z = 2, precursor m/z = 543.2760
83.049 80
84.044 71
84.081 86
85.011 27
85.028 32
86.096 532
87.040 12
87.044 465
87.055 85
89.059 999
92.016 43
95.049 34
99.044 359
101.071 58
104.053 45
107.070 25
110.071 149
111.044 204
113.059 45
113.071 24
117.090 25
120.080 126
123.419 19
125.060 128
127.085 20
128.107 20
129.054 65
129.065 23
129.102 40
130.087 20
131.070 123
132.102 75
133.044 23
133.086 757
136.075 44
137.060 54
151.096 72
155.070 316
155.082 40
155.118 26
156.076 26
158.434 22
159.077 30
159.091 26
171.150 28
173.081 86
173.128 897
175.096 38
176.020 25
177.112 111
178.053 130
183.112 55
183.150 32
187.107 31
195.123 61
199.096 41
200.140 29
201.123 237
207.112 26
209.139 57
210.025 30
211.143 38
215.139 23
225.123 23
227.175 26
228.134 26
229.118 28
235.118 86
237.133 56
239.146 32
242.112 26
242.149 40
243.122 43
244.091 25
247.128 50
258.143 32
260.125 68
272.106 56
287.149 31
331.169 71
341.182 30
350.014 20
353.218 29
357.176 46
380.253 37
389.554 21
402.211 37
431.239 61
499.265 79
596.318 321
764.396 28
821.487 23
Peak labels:
mz,ion
86.10,imm L/I
104.05,imm M
110.07,imm H
120.08,imm F
173.13,a2
183.11,b2-H2O
201.12,b2
258.14,b3
341.18,b4-H2O
402.21,y3
431.24,PPHV internal
499.27,y4
596.32,y5
Leading candidate: SLGTMPPHVF (tentative)
Observed mass: 1084.537 Da

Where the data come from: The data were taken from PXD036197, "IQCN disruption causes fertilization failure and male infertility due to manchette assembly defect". Sample source (organism): Mus musculus. Sample details: strain: C57BL/6J; material: testis; time: 8 weeks of age; extract: calmodulin immunoprecipitation eluate. The digesting enzyme was trypsin. The experiment used Q Exactive HF as its mass spectrometer. Fragments with a clear isotope pattern were recalculated as singly charged ions.